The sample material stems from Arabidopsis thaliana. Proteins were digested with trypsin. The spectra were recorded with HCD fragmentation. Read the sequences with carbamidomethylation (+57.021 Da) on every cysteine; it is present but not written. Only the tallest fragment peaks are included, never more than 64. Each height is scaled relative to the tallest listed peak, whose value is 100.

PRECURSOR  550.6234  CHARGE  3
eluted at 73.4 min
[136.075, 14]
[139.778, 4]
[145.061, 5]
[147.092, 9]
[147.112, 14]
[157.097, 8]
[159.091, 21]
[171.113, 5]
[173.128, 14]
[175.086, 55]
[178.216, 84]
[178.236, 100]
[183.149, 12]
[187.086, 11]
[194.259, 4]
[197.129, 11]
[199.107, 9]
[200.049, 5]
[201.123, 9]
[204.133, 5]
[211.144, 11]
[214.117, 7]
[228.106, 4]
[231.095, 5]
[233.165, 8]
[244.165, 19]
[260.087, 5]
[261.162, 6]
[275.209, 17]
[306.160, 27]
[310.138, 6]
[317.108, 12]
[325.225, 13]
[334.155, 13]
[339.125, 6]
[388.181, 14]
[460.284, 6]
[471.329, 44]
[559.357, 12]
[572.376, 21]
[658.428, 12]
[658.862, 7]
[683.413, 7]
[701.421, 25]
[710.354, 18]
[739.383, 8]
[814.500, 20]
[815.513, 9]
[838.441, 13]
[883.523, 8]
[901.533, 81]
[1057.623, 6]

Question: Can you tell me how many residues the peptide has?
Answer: Residue count: 15.

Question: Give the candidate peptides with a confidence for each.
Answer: FWGSDGVSLETPVKK, 99%

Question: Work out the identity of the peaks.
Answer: 147.112 [y1], 159.091 [W immonium], 260.087 [internal GSD], 275.209 [y2], 306.160 [a2], 317.108 [internal GSDG], 325.225 [internal PVK], 334.155 [b2], 471.329 [y4], 572.376 [y5], 658.862 [y13++], 683.413 [y6-H2O], 701.421 [y6], 814.500 [y7], 883.523 [y8-H2O], 901.533 [y8], 1057.623 [y10]

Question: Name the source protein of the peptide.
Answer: Transcription factor STKL1 (STKL1, Q8LG05), residues 226 to 240 (shared; other genes: 2).